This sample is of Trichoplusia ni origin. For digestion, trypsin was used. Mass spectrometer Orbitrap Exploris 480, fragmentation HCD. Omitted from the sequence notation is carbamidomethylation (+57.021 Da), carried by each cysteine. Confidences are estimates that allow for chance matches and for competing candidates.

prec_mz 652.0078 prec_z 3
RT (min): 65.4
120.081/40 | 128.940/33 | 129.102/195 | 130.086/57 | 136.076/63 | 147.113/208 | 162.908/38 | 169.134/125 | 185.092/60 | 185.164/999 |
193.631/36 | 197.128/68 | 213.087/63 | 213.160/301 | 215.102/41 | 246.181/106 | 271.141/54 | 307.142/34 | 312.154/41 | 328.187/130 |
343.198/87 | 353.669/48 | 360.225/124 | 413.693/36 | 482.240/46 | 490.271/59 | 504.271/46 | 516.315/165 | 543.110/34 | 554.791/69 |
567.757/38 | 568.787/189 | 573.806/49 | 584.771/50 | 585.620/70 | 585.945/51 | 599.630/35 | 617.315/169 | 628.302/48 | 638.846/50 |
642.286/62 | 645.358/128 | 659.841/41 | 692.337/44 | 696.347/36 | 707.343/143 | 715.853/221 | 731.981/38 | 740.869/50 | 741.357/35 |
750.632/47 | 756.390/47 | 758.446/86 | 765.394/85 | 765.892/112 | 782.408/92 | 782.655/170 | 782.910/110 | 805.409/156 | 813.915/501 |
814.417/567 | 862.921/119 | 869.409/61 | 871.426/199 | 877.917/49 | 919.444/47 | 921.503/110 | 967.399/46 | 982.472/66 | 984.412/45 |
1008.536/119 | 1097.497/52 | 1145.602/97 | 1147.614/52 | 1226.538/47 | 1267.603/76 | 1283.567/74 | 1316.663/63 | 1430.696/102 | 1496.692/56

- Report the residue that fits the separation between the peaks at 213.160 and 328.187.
  A residue mass of 115.027, that of aspartate (D), matches the observed gap of 115.027.

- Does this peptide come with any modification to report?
  No.

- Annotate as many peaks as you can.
  129.102: y1-H2O
130.086: y1-NH3
136.076: immonium Y
147.113: y1
169.134: internal PV-CO
185.092: internal DP-CO
185.164: a2
197.128: internal PV
213.087: internal DP
213.160: b2
215.102: internal VD
246.181: y2
271.141: internal VNG
312.154: internal VDP
328.187: b3
343.198: y3-NH3
360.225: y3
516.315: y5
645.358: y6
707.343: y13-NH3++
715.853: y13++
756.390: y14-H2O++
758.446: y7
765.394: y14++
765.892: y14++ 13C
805.409: y15-NH3++
813.915: y15++
814.417: y15++ 13C
862.921: y16-NH3++
871.426: y16++
921.503: y8
1008.536: y9
1145.602: y10
1316.663: y12
1430.696: y13

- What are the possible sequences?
  IVDPVNGNHSYIEGVNVK
ID confidence: firm

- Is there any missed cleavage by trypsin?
  It has none.